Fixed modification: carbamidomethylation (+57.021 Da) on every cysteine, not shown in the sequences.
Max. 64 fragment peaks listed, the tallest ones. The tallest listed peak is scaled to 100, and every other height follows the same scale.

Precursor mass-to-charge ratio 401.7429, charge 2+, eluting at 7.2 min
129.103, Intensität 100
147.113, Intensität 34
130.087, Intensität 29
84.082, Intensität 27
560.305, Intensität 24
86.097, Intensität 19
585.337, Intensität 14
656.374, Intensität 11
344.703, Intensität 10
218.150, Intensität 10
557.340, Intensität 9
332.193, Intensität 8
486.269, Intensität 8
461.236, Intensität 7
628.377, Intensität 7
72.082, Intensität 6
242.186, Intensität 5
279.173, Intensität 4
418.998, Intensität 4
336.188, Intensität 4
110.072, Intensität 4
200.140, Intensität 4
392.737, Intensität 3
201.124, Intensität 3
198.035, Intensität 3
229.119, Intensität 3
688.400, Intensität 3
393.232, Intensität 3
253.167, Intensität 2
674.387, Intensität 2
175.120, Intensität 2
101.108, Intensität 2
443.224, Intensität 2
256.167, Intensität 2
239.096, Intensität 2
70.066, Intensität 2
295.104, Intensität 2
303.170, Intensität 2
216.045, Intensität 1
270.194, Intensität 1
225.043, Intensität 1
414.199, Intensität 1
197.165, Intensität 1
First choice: LRESVAK
Confidence in the match: 99%
Mods: none
Molecular formula: C34H63N11O11
Calculated monoisotopic mass: 801.4709 Da
Mass error: +0.5 ppm
Intensity explained: 75%
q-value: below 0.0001
Precursor neutral mass: 801.471 Da
Residues whose order the peaks leave open: L1-R2, E3-S4
Ion assignments:
72.082: imm(V)
84.082: imm(K-NH3)
86.097: imm(L/I)
101.108: imm(K)
129.103: y1-H2O
130.087: y1-NH3
147.113: y1
200.140: y2-H2O
201.124: y2-NH3
218.150: y2
253.167: b2-NH3
270.194: b2
392.737: precursor-H2O++
393.232: precursor-NH3++
486.269: b4
557.340: a5
585.337: b5
628.377: a6
656.374: b6
Likely also present: LKVEGQK, 2+, precursor 401.25. Ions: b2 242.186, y3 332.193, y4 461.236, y5 560.305, y6 688.400

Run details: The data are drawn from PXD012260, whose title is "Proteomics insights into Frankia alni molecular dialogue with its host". This sample is of Frankia alni ACN14a origin. The protein sample was treated with trypsin for digestion. Measurements were performed with Q Exactive as the instrument.